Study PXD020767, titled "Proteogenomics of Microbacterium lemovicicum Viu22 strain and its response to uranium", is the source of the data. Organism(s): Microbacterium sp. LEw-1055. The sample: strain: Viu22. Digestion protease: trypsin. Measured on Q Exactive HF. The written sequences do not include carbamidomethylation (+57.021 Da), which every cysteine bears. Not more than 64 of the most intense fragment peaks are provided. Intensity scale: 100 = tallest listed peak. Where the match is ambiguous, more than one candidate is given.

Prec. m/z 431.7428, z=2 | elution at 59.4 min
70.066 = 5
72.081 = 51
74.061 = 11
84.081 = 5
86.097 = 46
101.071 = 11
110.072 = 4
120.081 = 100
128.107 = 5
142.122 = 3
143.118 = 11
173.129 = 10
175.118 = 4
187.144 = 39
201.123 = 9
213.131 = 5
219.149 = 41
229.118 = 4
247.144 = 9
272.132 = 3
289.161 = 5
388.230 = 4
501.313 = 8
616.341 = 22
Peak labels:
| m/z | ion |
|---|---|
| 120.08 | F immonium |
| 72.08 | V immonium |
| 86.10 | L/I immonium |
| 219.15 | a2 |
| 616.34 | y6 |
| 247.14 | b2 |
| 201.12 | DL-CO internal |
| 501.31 | y5 |
| 289.16 | y3 |
| 229.12 | DL internal |
| 388.23 | y4 |
| 175.12 | y1 |
| 272.13 | y3-NH3 |
Rank 1: FVDLVGGR
Posterior probability: 98%
Other candidates: nothing close
Modified residues: none | Formula: C39H63N11O11 | Precursor error: +0.2 ppm | Intensity explained: 74% | Bonds covered: 5 of 7 | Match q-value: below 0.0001